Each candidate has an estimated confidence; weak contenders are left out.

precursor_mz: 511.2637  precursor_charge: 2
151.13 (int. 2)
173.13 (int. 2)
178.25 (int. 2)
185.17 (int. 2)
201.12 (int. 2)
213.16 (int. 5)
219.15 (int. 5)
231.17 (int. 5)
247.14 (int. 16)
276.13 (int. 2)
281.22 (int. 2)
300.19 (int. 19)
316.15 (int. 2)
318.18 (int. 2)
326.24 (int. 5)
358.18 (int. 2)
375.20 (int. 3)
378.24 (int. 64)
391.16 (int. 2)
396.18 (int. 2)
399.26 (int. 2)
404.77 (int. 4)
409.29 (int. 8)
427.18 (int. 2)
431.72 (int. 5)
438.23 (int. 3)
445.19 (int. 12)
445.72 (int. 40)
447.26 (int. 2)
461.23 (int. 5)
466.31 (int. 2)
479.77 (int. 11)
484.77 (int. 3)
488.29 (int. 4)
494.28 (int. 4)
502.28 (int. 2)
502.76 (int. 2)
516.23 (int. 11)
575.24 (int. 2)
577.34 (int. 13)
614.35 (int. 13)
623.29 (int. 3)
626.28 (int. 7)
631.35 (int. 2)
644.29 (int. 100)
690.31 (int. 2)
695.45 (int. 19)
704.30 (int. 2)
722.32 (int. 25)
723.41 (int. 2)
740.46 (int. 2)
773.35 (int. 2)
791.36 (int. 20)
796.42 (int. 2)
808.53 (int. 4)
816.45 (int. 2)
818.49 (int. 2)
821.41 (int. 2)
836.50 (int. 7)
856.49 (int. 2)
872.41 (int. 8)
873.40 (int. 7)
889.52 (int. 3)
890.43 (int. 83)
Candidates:
- SLDEAQFVL | 99%
Calculated mass: 1020.5128 Da; Precursor mass error: +0.1 ppm; Explained intensity: 63%; Bonds covered: 7 of 8; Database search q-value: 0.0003; Protein's organism: Homo sapiens; Neutral mass: 1020.513 Da; Residues whose order the peaks leave open: S1-L2
Marked peaks: 173.13 (a2), 201.12 (b2), 213.16 (y2-H2O), 219.15 (int(FV-CO)), 231.17 (y2), 247.14 (int(FV)), 276.13 (int(QF)), 316.15 (b3), 375.20 (int(QFV)), 378.24 (y3), 427.18 (b4-H2O), 445.19 (b4), 488.29 (y4-H2O), 502.76 (prec-NH3²⁺), 516.23 (b5), 577.34 (y5), 626.28 (b6-H2O), 644.29 (b6), 773.35 (b7-H2O), 791.36 (b7), 821.41 (y7), 872.41 (b8-H2O), 873.40 (b8-NH3), 890.43 (b8)

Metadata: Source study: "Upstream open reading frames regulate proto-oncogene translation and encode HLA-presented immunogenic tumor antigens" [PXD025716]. Derived from Homo sapiens. HLA class I immunoaffinity purification with pan-HLA antibody W6/32 from CD34-enriched progenitor cells; peptides separated on 25 cm PepMap nano-LC column, 90 min gradient, Orbitrap Fusion Lumos, data-dependent top-speed CID, m/z 400–650. The spectra come from peptides that were not subjected to protease digestion. Fragmentation technique: CID.